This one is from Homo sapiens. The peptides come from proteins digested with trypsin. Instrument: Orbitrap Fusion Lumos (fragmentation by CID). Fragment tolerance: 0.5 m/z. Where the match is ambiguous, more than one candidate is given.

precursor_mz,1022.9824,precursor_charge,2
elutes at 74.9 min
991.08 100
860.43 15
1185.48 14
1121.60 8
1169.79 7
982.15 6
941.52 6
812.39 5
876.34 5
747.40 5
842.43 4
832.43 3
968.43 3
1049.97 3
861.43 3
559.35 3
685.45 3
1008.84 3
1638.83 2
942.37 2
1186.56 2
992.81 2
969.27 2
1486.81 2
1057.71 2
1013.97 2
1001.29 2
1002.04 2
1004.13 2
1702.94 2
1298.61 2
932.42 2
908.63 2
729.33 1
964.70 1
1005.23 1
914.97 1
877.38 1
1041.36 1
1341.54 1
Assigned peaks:
876.34 → y6
1185.48 → y9
559.35 → b3
747.40 → b5
860.43 → b6
1169.79 → b9
842.43 → b6-H2O
832.43 → a6
861.43 → b6 iso1
877.38 → y6 iso1
1186.56 → y9 iso1
Peptide matches:
* [TMT6plex]-ISETSLPPDM[Oxidation]YEC[Methylthio]LR (secure)
Elemental formula: C84[13C]4H142N19[15N]O29S3
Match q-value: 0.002
Protein: Lumican (LUM, P51884)
Organism: Homo sapiens
Order not shown by the fragments: I1-E3, T4-S5, P7-D9, M10-R15